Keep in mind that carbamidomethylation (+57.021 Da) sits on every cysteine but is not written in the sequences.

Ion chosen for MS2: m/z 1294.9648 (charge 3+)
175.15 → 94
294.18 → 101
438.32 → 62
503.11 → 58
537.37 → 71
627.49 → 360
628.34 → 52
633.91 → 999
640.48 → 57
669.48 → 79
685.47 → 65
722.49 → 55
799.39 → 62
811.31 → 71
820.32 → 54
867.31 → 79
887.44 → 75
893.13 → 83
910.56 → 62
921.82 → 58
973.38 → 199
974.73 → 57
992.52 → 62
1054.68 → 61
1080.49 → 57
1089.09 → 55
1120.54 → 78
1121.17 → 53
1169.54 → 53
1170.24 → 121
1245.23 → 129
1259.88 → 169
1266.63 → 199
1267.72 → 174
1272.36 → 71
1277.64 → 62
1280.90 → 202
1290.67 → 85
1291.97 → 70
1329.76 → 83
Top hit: AADTPPAEPAASPIPSAVPSPTGMNFAAPPVACDPGQAVR (confidence 90%)
Modified residues: only the fixed ones | Molecular formula: C169H264N46O55S2 | Explained intensity: 55% | Bonds covered: 9 of 39 | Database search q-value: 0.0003 | Order not shown by the fragments: A1-A11, S12-A17, P19-A27, P30-V31, A32-D34, P35-V39
Ions assigned: 175.15 y1, 438.32 b5-H2O, 627.49 y6, 628.34 y6 isotope, 633.91 y12++, 669.48 y13++, 973.38 y9, 992.52 b11, 1120.54 y22++, 1169.54 y11, 1170.24 y23++, 1266.63 y12, 1267.72 y12 isotope

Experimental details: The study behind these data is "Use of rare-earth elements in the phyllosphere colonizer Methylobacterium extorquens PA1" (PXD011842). Source species: Methylorubrum extorquens PA1. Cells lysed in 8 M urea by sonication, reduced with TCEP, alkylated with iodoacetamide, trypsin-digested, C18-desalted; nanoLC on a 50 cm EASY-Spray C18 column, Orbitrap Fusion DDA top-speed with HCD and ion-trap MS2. Conditions of this sample: strain: PA1; material: bacterial cells. Proteins were subjected to digestion with trypsin. Which instrument and fragmentation? Orbitrap Fusion and HCD. Expect fragment mass errors of up to 0.5 m/z.